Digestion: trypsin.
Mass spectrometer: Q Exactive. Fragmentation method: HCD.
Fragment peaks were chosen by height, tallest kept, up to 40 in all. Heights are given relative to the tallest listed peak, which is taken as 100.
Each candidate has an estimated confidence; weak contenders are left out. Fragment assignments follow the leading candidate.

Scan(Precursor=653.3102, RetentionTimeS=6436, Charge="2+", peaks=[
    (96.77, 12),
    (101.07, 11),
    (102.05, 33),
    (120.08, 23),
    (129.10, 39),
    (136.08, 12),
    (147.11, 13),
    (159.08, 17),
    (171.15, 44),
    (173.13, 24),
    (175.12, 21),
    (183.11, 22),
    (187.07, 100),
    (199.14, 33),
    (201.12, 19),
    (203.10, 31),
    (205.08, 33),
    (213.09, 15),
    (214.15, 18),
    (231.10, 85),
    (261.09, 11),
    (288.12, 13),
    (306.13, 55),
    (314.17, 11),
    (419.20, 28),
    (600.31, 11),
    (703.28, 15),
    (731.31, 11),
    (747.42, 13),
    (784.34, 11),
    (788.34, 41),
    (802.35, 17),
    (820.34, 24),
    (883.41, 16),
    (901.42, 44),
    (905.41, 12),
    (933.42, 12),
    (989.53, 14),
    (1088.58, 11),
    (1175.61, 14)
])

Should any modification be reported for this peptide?
No, there is none to report.

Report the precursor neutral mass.
1304.606 Da, obtained as 2 × (m/z − 1.00728).

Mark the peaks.
- y2 +EG, 205.08
- y3 +T, 306.13
- y10, 905.41
- b2 +VV, 199.14
- b3 +D, 314.17
- b8, 731.31
- b9 +G, 788.34
- b10 +I, 901.42
- y2-H2O, 187.07
- y3-H2O, 288.12
- b10-H2O, 883.41
- a2, 171.15
- internal VT-CO, 173.13
- internal VT-H2O, 183.11
- internal VT, 201.12
- internal TE-CO, 203.10
- internal TE-H2O, 213.09
- internal TE, 231.10
- E immonium, 102.05

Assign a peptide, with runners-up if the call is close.
VVDSSGGEGIVTEG - high

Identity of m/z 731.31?
What appears at m/z 731.31 is b8, namely the first 8 residues (VVDSSGGE), charge 1+.

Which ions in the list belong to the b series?
b2, b3, b8, b9 and b10.

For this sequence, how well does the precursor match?
Using the theoretical m/z of 653.3121, one obtains an error of -2.9 ppm.

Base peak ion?
It is y2-H2O at m/z 187.07: the last 2 residues (EG), charge 1+ after loss of water.